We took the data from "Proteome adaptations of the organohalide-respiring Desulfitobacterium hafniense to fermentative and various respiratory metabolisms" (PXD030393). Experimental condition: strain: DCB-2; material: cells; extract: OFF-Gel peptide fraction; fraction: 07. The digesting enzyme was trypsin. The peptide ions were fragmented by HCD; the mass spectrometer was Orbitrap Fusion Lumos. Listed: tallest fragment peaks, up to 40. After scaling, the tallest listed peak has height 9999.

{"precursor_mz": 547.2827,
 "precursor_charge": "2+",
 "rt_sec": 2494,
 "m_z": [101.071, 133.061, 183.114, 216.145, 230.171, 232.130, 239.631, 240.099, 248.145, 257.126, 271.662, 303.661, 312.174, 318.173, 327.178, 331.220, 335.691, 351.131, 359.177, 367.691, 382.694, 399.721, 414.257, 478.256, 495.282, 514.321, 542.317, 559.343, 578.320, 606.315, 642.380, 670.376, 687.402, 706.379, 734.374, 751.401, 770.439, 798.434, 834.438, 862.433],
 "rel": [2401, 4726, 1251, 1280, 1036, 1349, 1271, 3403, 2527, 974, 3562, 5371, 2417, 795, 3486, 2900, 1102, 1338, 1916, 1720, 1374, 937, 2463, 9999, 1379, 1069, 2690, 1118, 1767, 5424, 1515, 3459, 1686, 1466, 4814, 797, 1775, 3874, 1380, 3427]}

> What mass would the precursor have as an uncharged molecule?
First m/z − 1.00728, then × 2: 1092.551 Da.

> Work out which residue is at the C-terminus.
N = asparagine.

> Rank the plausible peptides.
(tmt)-TM(ox)QQQVN (prob. 99%)

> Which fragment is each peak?
101.07 -> imm(Q), 133.06 -> y1, 230.17 -> intact tag, 232.13 -> y2, 331.22 -> b1, 414.26 -> b2-CH4SO, 478.26 -> b2, 542.32 -> b3-CH4SO, 578.32 -> a3, 606.32 -> b3, 670.38 -> b4-CH4SO, 706.38 -> a4, 734.37 -> b4, 798.43 -> b5-CH4SO, 834.44 -> a5, 862.43 -> b5